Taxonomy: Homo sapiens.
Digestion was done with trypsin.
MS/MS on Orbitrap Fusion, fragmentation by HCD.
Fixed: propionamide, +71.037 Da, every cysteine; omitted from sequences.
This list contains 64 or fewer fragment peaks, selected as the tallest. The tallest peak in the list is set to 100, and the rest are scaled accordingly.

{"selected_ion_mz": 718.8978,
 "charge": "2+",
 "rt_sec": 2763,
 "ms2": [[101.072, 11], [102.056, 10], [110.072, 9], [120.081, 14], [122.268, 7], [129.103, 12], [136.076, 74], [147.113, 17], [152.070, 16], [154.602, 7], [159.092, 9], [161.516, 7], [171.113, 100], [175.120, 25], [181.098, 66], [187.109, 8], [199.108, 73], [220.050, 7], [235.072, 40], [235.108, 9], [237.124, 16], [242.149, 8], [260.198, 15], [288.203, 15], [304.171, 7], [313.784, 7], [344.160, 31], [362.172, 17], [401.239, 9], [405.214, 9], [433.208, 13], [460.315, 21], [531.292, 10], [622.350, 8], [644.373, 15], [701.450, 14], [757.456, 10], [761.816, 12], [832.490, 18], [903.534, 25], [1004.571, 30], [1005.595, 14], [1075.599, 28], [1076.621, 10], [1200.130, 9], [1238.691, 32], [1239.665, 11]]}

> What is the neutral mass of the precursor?
The expression (m/z − 1.00728) × 2 evaluates to 1435.781 Da.

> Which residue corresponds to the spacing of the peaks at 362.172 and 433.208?
That is a gap of 71.036, so it matches alanine (A) (residue mass 71.037).

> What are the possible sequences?
PTYATAMLQSLLK (confidence 99%)

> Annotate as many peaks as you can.
- Q immonium, 101.072
- y1-H2O, 129.103
- Y immonium, 136.076
- y1, 147.113
- a2, 171.113
- b2-H2O, 181.098
- b2, 199.108
- int YA, 235.108
- int LQ, 242.149
- y2, 260.198
- b3-H2O, 344.160
- b3, 362.172
- a4, 405.214
- b4, 433.208
- y4, 460.315
- y6, 701.450
- y7, 832.490
- y8, 903.534
- y11, 1238.691

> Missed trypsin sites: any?
Count: 0.